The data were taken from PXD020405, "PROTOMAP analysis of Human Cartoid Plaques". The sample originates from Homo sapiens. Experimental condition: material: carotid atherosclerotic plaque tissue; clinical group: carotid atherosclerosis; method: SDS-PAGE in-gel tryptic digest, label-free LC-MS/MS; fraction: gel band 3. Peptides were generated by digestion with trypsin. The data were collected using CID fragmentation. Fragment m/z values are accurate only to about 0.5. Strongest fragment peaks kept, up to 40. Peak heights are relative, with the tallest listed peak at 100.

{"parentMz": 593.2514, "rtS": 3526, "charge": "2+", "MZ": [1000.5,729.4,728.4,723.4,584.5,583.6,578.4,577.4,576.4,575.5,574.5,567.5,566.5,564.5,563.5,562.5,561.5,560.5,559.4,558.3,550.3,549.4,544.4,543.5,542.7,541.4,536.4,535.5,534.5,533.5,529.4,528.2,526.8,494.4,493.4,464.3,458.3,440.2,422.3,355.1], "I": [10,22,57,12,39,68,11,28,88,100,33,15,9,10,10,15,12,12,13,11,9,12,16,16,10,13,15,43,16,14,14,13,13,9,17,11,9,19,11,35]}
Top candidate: GQGSS[+79.9663]PVAM[+15.9949]QK
Confidence: very low, 20%
Other candidates: GQGS[+79.9663]SPVAM[+15.9949]QK (very low, 5%)
What each peak is under the best match: 493.4 -> y4, 544.4 -> precursor-H3PO4^2, 422.3 -> y3, 1000.5 -> y9